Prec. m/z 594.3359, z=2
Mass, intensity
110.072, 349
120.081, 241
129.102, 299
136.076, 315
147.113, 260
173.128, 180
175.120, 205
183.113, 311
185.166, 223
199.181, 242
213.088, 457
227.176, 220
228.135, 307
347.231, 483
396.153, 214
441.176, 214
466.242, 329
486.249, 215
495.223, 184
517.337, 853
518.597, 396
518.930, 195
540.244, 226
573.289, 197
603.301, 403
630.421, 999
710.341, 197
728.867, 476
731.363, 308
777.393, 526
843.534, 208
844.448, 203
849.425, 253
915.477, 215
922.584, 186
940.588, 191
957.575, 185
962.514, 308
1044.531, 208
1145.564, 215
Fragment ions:
- y1-H2O, 129.102
- y1, 147.113
- b2-H2O, 213.088
- y3, 347.231
- b4-H2O, 441.176
- y5, 517.337
- b5-H2O, 540.244
- y6, 630.421
- y8, 843.534
- y9, 957.575
Matches:
1. ETNNVIGISLK (confident, 99%)
Modifications: none
Molecular formula: C51H90N14O18
Monoisotopic mass: 1186.6558 Da
Backbone bonds with an ion: 6 of 10
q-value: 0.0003
From protein: Nuclear pore membrane glycoprotein 210 (Gp210, A1Z6H7)
Location: 1422-1432
Stretches of unproven order: E1-T2, N4-V5, G7-I8, S9-L10
Likely co-fragmented peptide: LNPPDVTEALQHYQR (3+), giving y1 175.120, b2 228.135, y3 466.242, y4 603.301, y5 731.363, y6 844.448, y7 915.477, y8 1044.531

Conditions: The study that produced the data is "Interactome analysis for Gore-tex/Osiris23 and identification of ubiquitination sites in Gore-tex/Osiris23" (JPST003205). The sample was sourced from Drosophila melanogaster. Conditions of this sample: strain: Schneider 2 (S2) cells; material: cultured cells; medium: Sf-900II serum-free medium. The protein sample was treated with trypsin for digestion.